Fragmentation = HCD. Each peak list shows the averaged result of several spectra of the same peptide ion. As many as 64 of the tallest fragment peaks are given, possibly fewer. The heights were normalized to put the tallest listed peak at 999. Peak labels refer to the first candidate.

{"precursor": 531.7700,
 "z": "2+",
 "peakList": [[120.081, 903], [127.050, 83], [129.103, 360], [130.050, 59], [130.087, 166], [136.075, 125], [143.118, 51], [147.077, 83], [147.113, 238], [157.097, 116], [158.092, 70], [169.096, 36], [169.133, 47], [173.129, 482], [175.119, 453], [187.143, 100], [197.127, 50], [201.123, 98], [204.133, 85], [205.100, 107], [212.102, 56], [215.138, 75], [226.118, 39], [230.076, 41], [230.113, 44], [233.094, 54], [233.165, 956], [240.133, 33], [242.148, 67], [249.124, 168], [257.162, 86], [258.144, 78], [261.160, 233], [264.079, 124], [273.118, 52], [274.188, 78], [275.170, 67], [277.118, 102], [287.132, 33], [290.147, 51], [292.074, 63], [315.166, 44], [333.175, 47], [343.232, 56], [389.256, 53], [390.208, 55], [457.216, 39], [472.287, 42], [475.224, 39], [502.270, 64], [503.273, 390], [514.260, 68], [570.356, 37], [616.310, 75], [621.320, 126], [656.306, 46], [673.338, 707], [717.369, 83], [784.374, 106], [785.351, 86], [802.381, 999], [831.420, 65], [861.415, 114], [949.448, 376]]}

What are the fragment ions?
175.12 = y1 +R; 274.19 = y2 +V; 502.27 = y4 +NN; 673.34 = y6 +GN; 802.38 = y7 +E; 949.45 = y8 +F; 475.22 = y8^2; 261.16 = b2 +IF; 158.09 = y1-NH3; 257.16 = y2-NH3; 656.31 = y6-NH3; 784.37 = y7-H2O; 785.35 = y7-NH3; 233.17 = a2; 249.12 = int FE-CO; 277.12 = int FE; 120.08 = imm F

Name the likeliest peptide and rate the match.
IFEGNNNVR
ID confidence: 99%